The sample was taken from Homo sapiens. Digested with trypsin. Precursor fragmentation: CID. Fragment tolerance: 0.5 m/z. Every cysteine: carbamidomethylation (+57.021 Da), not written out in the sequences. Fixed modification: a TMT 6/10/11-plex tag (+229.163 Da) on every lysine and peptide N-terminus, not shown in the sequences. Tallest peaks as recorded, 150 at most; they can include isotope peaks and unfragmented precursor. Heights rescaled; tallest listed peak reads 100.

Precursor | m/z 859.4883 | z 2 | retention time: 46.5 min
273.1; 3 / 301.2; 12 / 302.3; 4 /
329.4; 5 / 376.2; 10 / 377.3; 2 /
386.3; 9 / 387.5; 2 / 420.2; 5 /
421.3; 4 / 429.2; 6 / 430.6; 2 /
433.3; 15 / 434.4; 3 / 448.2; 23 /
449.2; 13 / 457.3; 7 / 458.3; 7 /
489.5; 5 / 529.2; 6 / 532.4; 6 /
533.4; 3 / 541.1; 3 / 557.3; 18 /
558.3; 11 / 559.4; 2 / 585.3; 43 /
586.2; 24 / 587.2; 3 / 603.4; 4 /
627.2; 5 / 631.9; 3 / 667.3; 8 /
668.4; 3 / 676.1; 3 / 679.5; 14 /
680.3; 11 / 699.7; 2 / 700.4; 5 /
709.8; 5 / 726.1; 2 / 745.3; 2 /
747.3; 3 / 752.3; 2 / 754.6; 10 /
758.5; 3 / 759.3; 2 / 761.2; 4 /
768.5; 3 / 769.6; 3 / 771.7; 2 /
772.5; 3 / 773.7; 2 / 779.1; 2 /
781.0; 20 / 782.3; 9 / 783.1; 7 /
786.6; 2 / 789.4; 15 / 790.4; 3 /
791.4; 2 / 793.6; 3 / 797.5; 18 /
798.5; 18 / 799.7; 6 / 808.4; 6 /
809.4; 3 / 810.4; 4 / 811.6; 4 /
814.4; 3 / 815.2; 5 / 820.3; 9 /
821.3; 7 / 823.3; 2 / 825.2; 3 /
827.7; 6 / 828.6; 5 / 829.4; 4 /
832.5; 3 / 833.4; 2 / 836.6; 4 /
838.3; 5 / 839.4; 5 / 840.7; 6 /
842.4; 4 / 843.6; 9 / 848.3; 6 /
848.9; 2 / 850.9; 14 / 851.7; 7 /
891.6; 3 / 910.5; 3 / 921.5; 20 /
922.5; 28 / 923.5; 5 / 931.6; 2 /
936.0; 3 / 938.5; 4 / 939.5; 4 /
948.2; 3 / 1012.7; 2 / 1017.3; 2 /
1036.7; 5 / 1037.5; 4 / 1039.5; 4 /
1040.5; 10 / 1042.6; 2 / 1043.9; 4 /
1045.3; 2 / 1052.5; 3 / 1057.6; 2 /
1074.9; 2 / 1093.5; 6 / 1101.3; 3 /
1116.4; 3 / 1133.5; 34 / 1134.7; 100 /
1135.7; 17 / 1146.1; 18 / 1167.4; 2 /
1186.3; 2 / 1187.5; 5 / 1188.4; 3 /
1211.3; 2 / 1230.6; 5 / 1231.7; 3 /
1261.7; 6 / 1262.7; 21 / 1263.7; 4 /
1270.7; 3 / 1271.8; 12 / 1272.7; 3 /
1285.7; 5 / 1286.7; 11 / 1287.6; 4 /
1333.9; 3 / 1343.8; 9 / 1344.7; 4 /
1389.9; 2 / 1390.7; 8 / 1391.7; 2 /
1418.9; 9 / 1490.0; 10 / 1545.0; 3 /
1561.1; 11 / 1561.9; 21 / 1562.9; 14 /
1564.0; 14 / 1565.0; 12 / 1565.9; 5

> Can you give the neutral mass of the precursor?
The expression (m/z − 1.00728) × 2 evaluates to 1716.962 Da.

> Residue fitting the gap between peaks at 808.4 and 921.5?
The distance between the peaks is 113.1, which fits the residue mass of leucine or isoleucine (L/I), 113.1.

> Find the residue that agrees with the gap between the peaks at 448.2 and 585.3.
The residue matching the gap of 137.1 is histidine (H), residue mass 137.1.

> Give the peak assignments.
a1 = 273.1; b1 = 301.2; y1 = 376.2; y1+i = 377.3; a2 = 420.2; y2 = 433.3; y2+i = 434.4; b2 = 448.2; y3 = 532.4; y3+i = 533.4; a3 = 557.3; b3 = 585.3; y4 = 679.5; b5 = 797.5; y5 = 808.4; y5+i = 809.4; b6 = 910.5; y6 = 921.5; b7 = 1039.5; y8 = 1133.5; y9 = 1270.7; b9 = 1285.7

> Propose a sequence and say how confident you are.
AFHPDLEFVGK
How sure: 0.99

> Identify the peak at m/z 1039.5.
The peak at m/z 1039.5 is the ion b7, which here means the first 7 residues (AFHPDLE), charge 1+.

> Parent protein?
Acyl-CoA 6-desaturase (FADS2, O95864), residues 74 to 84.